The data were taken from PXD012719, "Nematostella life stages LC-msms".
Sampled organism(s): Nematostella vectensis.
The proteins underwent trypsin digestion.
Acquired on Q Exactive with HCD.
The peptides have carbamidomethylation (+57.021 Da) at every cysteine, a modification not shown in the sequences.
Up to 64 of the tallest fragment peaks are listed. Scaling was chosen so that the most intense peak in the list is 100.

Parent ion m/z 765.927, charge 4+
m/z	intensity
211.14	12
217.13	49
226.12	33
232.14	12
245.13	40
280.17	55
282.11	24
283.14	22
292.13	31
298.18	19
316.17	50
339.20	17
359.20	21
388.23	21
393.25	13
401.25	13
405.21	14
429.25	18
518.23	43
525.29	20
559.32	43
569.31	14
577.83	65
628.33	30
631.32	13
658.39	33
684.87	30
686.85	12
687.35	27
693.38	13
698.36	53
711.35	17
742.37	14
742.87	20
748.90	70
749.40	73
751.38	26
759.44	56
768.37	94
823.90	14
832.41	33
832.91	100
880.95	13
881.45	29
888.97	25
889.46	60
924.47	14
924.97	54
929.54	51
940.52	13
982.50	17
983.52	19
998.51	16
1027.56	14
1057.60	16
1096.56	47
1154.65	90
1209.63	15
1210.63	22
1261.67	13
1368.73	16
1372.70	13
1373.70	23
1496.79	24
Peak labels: 211.14 (b2-17); 280.17 (y5^2); 283.14 (int(PQG)); 298.18 (int(PLS)); 339.20 (int(LQP)); 559.32 (y5); 569.31 (y11-17^2); 577.83 (y11^2); 628.33 (b11^2); 658.39 (y6); 684.87 (b12^2); 748.90 (b13^2); 749.40 (b13^2 M+1); 759.44 (y7); 888.97 (b16-17^2); 929.54 (y9); 940.52 (b8); 1027.56 (b9); 1057.60 (y10); 1154.65 (y11); 1368.73 (b12); 1496.79 (b13)
Top candidate: KVFTLDHVSPMLQPLSLPQGLTVAEALR, highly likely, 90%
PTMs: none
Molecular formula: C139H230N36O39S
Theoretical neutral mass: 3059.6842 Da
Backbone bonds with an ion: 11 of 27
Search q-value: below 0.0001
Source protein: Phosphoribosylformylglycinamidine synthase (NEMVEDRAFT_v1g79992, A7RFF5)
Location: 659-686
Observed mass: 3059.679 Da
Order not shown by the fragments: K1-V8, P10-M11, P14-L17, G20-L21, A24-R28
Probably co-isolated: DSPFAIYQYLNTIGGEHGVGR (3+, m/z 765.38): 232.14 (y2); 388.23 (y4); 518.23 (b5); 525.29 (y5); 768.37 (y8); 982.50 (y10); 1096.56 (y11); 1209.63 (y12); 1372.70 (y13)